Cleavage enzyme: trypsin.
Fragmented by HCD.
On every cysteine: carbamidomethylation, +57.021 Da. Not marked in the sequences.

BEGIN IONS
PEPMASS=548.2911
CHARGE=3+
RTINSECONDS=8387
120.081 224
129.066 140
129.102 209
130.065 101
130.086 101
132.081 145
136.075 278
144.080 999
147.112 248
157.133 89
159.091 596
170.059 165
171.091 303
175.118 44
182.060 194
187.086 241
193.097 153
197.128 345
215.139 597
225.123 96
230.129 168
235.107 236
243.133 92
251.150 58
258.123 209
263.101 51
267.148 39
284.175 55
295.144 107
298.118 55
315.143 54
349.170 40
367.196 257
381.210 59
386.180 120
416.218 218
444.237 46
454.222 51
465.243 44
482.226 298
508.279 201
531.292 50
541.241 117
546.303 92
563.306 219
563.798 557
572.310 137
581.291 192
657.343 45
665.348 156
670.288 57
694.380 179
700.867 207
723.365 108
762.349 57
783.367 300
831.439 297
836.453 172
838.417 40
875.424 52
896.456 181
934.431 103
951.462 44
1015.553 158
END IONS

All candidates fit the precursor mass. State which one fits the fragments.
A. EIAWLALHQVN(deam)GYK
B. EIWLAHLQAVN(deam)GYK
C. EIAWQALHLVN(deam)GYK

It is C, EIAWQALHLVN(deam)GYK.

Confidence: secure
Labelled peaks:
  215.139 a2
  159.091 imm. W
  563.798 y10-NH3^2+
  482.226 y4
  831.439 y7
  136.075 imm. Y
  367.196 y3
  147.112 y1
  416.218 y7^2+
  258.123 AW internal
  129.102 y1-H2O
  700.867 y12^2+
  508.279 y9^2+
  581.291 y5
  694.380 y6
  230.129 AW-CO internal
  1015.553 y9
  665.348 y11^2+
  572.310 y10^2+
  386.180 AWQ internal
  130.086 y1-NH3
  225.123 b2-H2O
  243.133 b2
  251.150 LH internal
  315.143 WQ internal
  465.243 HLVN(deam) internal